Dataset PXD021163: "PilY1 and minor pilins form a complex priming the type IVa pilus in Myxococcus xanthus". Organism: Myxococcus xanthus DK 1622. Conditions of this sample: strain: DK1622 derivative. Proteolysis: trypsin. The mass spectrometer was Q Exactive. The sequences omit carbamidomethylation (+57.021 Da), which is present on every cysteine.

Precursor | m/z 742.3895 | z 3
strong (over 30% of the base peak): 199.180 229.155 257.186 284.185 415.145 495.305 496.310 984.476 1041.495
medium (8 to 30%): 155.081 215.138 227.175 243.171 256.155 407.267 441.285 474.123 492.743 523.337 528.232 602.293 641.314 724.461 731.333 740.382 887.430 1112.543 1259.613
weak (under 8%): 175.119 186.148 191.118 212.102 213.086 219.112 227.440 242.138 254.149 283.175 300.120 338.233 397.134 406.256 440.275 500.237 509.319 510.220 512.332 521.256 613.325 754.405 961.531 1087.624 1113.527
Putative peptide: LLPDSDILVFAGPGVEYYTR 99%
Molecular formula: C104H157N23O31
Matched intensity: 38%
Measured neutral mass: 2224.147 Da
Residues the ladder does not order: P3-D6, L8-V9, G14-V15, Y17-T19
Ions assigned: 175.12: y1; 199.18: a2; 212.10: GPG internal; 227.18: b2; 254.15: PGV internal; 300.12: PDS internal; 415.15: PDSD internal; 492.74: y8++; 521.26: y9++; 528.23: PDSDI internal; 602.29: y4; 641.31: b6; 731.33: y5; 754.41: b7; 887.43: y7; 984.48: y8; 1041.50: y9; 1112.54: y10; 1259.61: y11